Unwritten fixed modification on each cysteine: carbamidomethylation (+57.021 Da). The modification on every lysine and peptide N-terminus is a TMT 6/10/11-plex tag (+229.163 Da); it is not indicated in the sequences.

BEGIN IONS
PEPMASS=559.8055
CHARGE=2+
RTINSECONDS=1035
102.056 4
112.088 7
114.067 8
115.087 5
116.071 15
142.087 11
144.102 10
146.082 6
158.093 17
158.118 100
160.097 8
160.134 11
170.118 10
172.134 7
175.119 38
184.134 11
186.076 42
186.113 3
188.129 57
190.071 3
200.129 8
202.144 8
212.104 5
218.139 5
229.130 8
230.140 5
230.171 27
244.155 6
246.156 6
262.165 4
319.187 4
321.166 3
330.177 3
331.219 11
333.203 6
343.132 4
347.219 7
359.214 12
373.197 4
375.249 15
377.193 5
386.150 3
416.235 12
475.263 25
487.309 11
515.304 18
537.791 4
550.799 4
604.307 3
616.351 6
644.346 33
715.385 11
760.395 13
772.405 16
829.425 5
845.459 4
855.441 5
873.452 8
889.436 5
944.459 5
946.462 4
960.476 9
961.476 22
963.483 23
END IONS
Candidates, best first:
* EGVEAGTAR	0.99
Mods: only the fixed ones | Molecular formula: C43[13C]4H80N13[15N]O17 | Monoisotopic mass: 1117.5930 Da | Precursor mass error: +3.0 ppm | Share of listed intensity explained: 39% | Measured neutral mass: 1117.596 Da
Ions assigned:
102.056	imm E
112.088	imm R-NH3
158.093	y1-NH3
175.119	y1
229.130	y2-NH3
230.171	tag ion
246.156	y2
330.177	y3-NH3
331.219	a1
359.214	b1
416.235	b2
475.263	y5
487.309	a3
515.304	b3
550.799	prec-H2O^2
604.307	y6
616.351	a4
644.346	b4
715.385	b5
760.395	y8
772.405	b6
845.459	a7
855.441	b7-H2O
873.452	b7

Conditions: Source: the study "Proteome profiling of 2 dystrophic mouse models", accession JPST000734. The sample is from Mus musculus. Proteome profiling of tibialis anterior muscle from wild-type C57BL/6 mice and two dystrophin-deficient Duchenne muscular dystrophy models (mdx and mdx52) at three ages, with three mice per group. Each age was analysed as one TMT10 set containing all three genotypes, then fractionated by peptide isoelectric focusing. Conditions of this sample: strain: C57BL/6 background; material: tibialis anterior muscle; health: mixed: healthy and Duchenne muscular dystrophy models; time: 16 weeks of age; multiplexed genotypes: wild type, mdx, mdx52 (3 mice each); fraction: IEF fraction 44. Protein digestion was performed with trypsin. Measured on Q Exactive (HCD).